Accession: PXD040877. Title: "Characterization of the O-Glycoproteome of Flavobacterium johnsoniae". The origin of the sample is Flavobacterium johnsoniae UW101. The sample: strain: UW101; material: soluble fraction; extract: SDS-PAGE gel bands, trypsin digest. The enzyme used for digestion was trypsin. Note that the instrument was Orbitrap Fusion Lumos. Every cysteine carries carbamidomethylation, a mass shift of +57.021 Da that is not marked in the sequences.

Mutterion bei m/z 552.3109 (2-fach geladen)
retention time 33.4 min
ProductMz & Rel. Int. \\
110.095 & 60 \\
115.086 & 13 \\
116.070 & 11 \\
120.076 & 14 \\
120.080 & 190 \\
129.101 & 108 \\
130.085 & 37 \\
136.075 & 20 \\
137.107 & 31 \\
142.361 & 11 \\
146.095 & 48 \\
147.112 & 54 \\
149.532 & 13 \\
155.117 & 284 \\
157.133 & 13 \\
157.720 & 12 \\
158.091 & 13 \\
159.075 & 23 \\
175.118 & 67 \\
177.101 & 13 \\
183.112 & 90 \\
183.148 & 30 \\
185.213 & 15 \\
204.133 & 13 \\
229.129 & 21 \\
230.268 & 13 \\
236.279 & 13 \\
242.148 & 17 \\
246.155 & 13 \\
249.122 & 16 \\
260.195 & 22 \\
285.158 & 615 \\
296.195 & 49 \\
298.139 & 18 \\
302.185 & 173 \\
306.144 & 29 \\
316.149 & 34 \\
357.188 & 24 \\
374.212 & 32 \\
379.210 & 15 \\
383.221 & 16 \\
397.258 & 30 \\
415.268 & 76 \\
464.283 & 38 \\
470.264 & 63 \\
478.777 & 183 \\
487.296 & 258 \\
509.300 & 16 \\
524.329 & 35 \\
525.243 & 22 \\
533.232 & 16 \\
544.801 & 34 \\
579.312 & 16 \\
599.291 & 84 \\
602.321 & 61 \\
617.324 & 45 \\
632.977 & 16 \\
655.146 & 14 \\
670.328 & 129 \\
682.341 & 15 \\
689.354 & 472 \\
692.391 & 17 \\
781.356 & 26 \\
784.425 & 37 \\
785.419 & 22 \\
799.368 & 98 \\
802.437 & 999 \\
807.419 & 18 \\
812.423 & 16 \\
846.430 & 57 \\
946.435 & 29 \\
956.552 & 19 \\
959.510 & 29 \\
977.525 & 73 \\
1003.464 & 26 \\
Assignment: unassigned